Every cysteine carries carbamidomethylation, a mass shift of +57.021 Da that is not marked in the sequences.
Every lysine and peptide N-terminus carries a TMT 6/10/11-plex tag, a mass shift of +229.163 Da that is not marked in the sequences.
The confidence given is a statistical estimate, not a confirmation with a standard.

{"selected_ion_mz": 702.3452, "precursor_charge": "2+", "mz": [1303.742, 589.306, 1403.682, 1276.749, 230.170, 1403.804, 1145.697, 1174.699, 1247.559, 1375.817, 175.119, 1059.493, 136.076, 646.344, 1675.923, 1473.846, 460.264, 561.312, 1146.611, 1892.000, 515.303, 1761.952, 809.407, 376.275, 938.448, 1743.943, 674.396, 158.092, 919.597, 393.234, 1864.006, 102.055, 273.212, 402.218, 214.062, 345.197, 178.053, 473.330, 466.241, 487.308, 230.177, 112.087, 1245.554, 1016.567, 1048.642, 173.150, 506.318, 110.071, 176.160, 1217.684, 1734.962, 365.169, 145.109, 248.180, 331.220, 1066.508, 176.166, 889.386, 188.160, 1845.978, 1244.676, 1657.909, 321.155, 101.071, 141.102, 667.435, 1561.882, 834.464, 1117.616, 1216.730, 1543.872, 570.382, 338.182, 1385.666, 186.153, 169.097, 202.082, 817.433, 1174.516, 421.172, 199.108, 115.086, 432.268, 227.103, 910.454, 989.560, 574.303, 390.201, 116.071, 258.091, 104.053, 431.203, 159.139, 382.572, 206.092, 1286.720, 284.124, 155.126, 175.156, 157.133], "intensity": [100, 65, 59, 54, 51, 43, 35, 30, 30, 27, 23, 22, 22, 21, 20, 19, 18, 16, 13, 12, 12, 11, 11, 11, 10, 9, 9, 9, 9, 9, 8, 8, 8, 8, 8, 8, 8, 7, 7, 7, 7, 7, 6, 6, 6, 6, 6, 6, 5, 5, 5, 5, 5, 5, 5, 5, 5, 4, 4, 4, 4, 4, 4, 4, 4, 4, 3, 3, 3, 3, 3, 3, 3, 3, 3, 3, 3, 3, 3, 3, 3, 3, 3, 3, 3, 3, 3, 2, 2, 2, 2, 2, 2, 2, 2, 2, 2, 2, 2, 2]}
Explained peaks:
mz,ion
101.071,immonium Q
102.055,immonium E
104.053,immonium M
112.087,immonium R-NH3
136.076,immonium Y
158.092,y1-NH3+
175.119,y1+
230.170,intact tag
321.155,y2-NH3+
338.182,y2+
345.197,b1+
402.218,b2+
466.241,y3+
487.308,a3+
515.303,b3+
646.344,b4+
809.407,b5+
889.386,y6+
910.454,a6+
938.448,b6+
1059.493,y8+
1066.508,b7+
1403.682,precursor+
Putative peptide: DGLMYEQYR [0.99]
Modifications: only the fixed ones; Monoisotopic mass: 1402.6754 Da; Intensity explained: 29%; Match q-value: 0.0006; Source protein: Exocyst complex component 3 (EXOC3, O60645); Residues: 153-161; Organism: Homo sapiens; Order taken from the database: none

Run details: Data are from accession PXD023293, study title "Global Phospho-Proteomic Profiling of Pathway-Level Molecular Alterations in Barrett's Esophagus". The sample analysed here came from Homo sapiens. Sample conditions: material: esophageal biopsy; multiplexed: Barrett's esophagus, paired adjacent normal and non-Barrett's control biopsies. The digesting enzyme was trypsin. MS used: Q Exactive HF-X. The software merged each recognised isotope cluster into one peak at charge 1.